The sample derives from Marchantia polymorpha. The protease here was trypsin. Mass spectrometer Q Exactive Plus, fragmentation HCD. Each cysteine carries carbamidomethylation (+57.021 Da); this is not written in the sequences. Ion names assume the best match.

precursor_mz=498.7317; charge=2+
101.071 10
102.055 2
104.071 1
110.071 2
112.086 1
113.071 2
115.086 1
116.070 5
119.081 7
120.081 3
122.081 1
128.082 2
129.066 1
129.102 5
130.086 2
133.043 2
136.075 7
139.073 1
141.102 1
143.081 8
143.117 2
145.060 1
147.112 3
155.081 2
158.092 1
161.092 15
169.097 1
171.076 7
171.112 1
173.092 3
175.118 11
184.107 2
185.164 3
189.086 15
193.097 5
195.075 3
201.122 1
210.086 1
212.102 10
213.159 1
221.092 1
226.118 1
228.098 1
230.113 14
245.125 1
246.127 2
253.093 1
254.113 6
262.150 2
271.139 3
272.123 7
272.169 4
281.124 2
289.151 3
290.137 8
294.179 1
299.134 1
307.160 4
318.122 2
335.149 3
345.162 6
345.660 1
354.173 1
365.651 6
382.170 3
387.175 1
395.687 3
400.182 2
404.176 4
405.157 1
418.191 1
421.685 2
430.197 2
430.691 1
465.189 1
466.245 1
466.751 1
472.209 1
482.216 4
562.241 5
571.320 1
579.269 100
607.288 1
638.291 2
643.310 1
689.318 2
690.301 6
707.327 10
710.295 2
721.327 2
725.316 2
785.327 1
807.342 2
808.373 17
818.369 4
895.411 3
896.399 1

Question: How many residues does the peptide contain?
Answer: 8 residues long.

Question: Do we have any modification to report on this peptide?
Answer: None.

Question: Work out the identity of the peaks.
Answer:
y1 +R 175.12
y2 +C 335.15
y3 +F 482.22
y4 +P 579.27
y5 +Q 707.33
y6 +T 808.37
y7 +S 895.41
b2 +TS 189.09
b3 +T 290.14
b4 +Q 418.19
y1-NH3 158.09
y2-NH3 318.12
y3-NH3 465.19
y4-NH3 562.24
y5-NH3 690.30
y6-H2O++ 395.69
b2-H2O 171.08
b3-H2O 272.12
b4-H2O 400.18
a2 161.09
internal TQ-H2O 212.10
internal QP 226.12
internal TQ 230.11
internal PF 245.13
internal PFC 405.16
imm. Q 101.07
imm. R-NH3 112.09
imm. F 120.08
imm. C(cam) 133.04

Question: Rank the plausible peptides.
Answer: TSTQPFCR 0.99

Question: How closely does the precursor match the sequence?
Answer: The calculated m/z comes out at 498.7320, for an error of -0.6 ppm.

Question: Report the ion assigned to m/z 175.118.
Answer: At m/z 175.118: y1, corresponding to the last residue (R), charge 1+.

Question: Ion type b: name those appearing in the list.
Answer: b2, b3 and b4.

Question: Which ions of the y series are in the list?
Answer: y1, y2, y3, y4, y5, y6 and y7.